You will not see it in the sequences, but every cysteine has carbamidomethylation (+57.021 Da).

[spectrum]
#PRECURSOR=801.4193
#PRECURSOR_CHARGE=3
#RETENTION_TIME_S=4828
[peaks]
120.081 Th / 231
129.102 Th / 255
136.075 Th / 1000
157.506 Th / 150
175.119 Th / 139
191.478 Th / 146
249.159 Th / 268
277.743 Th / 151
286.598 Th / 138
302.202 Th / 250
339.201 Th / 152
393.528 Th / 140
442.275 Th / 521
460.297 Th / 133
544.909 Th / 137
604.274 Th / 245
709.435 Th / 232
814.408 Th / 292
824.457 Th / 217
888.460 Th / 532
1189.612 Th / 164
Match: KSVCEPLQTGITSIDAM(ox)IPIGR [90%]
Molecular formula: C102H176N28O34S2
Intensity explained: 45%
Bond coverage: 6 of 21
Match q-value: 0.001
Protein match: ATP synthase subunit alpha, chloroplastic (atpA, A0T0F1)
Organism: Phaeodactylum tricornutum
Precursor neutral mass: 2401.236 Da
Matched peaks:
175.12: y1
339.20: int. PLQ
442.28: y4
604.27: b5
709.44: y7-CH4SO
814.41: b7
824.46: y8-CH4SO
888.46: y8
1189.61: y11

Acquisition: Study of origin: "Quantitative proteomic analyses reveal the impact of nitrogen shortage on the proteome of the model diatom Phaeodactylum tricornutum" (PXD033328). Sample: Phaeodactylum tricornutum. Experimental condition: strain: Pt1 CCMP2561; material: cells; time: 7 days. The proteins underwent trypsin digestion. The fragmentation method was HCD, and the measurements were made on Q Exactive HF.